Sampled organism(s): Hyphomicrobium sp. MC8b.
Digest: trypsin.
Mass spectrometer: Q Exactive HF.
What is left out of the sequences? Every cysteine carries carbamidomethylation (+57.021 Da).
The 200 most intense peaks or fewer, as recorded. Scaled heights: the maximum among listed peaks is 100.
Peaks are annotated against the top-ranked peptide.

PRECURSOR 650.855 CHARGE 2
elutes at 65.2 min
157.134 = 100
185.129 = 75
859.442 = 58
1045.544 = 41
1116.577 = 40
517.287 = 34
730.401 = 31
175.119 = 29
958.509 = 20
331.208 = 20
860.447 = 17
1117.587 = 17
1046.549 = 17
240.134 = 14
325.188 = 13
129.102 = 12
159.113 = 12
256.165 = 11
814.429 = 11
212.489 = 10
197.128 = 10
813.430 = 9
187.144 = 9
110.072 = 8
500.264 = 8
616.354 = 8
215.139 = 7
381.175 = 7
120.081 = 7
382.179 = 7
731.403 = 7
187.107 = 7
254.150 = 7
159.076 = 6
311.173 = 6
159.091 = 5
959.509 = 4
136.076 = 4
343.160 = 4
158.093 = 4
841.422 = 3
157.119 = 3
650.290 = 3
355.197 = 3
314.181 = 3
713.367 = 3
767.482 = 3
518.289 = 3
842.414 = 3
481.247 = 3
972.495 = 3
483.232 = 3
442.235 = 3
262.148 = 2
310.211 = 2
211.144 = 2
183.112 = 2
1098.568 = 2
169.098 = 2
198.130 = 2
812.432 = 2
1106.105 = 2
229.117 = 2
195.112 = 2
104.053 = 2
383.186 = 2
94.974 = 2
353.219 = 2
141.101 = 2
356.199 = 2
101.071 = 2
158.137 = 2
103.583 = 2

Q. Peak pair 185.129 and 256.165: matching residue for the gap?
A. The interval measures 71.036 and matches alanine (A), residue mass 71.037.

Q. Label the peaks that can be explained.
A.
157.13,a2
158.09,y1-NH3
158.14,a2 isotope
159.08,internal AS
159.09,immonium W
159.11,internal SV-CO
169.10,internal SV-H2O
175.12,y1
185.13,b2
187.11,internal SV
229.12,internal VE
256.17,b3
314.18,y3-NH3
325.19,b4-H2O
331.21,y3
343.16,internal VEN
500.26,y4-NH3
517.29,y4
518.29,y4 isotope
616.35,y5
713.37,y6-NH3
730.40,y6
731.40,y6 isotope
842.41,y7-NH3
859.44,y7
860.45,y7 isotope
958.51,y8
959.51,y8 isotope
1045.54,y9
1046.55,y9 isotope
1098.57,y10-H2O
1116.58,y10
1117.59,y10 isotope

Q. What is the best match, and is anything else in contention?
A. ALASVENVWGVR
Confidence: 0.99
Alternative assignments: -

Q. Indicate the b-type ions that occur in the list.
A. b2 and b3.

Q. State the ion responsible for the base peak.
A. m/z 157.134 is assigned as a2, that is, the first 2 residues (AL), charge 1+, minus CO.